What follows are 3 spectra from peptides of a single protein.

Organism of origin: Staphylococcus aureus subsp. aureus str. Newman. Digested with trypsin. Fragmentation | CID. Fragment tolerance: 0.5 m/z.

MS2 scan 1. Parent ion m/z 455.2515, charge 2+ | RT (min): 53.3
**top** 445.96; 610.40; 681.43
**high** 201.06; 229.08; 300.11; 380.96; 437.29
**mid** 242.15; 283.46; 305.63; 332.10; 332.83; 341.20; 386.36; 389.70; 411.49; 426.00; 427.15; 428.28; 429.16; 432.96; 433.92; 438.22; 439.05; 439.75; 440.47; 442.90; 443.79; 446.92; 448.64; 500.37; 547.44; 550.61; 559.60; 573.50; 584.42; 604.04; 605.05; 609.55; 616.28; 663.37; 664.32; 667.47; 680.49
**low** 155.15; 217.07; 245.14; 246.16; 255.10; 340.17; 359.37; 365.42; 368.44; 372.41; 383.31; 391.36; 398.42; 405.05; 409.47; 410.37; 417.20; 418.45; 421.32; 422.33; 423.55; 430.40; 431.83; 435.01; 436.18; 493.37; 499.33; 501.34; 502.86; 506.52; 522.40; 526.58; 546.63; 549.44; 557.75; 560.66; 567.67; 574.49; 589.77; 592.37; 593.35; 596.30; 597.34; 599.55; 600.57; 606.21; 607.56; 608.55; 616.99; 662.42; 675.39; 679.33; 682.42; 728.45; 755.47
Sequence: DLAPVMQK[+8.0142]
Assignment confidence: fairly high
Identified fragments:
610.40: y5
681.43: y6
445.96: precursor-H2O^2
229.08: b2
300.11: b3
201.06: a2
305.63: y5^2
341.20: y6^2
155.15: y1
682.42: y6 iso1
755.47: b7

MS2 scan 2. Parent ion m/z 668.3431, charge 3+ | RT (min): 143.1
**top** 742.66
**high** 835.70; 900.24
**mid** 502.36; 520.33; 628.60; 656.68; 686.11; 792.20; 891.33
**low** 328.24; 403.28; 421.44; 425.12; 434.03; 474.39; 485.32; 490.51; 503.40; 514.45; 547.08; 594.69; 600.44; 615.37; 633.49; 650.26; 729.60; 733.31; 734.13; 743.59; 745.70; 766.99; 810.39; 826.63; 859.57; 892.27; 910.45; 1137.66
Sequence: GFESVIDYLLHSQEVTR[+10.0083]
Assignment confidence: high
Identified fragments:
742.66: y12^2
835.70: y14^2
900.24: y15^2
686.11: y11^2
891.33: y15-H2O^2
792.20: y13^2
502.36: b5-H2O
628.60: y10^2
520.33: b5
547.08: y9^2
434.03: y7^2
745.70: b13^2
810.39: b14^2
633.49: b6
490.51: y8^2
729.60: y6
615.37: b6-H2O
503.40: b5-H2O iso1

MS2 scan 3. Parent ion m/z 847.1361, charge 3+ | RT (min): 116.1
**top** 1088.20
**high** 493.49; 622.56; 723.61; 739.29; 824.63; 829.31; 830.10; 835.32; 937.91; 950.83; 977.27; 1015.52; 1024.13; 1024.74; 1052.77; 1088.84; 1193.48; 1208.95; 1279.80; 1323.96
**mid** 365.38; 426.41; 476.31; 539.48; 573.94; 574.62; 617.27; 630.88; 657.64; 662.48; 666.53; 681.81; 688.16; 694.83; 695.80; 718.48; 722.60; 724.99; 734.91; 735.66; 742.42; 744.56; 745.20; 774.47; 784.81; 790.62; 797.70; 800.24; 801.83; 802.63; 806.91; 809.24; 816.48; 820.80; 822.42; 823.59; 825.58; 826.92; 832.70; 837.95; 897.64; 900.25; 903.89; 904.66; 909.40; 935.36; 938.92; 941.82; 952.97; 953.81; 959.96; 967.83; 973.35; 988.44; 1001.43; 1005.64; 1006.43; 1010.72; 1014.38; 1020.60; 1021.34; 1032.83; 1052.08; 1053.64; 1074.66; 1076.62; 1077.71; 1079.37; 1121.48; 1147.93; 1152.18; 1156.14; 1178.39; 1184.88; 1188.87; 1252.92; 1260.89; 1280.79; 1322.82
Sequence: K[+8.0142]GGSVSPVELANIAGVDITTEQPLK[+8.0142]
Assignment confidence: high
Identified fragments:
1088.20: b22^2
1024.13: b21^2
1052.77: y9
1193.48: b24^2
723.61: y6
1208.95: y11
1279.80: y12
824.63: y7
622.56: y5
493.49: y4
959.96: b20^2 or y18^2
365.38: y3
909.40: b19^2
744.56: b16^2
1053.64: y9 iso1
666.53: b14^2
825.58: y7 iso1
574.62: b12^2
1280.79: y12 iso1
1260.89: b13
1005.64: a11

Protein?
Oligopeptidase F (pepF, A0A0H3KGB8).

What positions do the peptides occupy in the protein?
GFESVIDYLLHSQEVTR (247-263), DLAPVMQK (276-283), KGGSVSPVELANIAGVDITTEQPLK (555-579).

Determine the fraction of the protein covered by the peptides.
Covered residues: 50/604 (8%).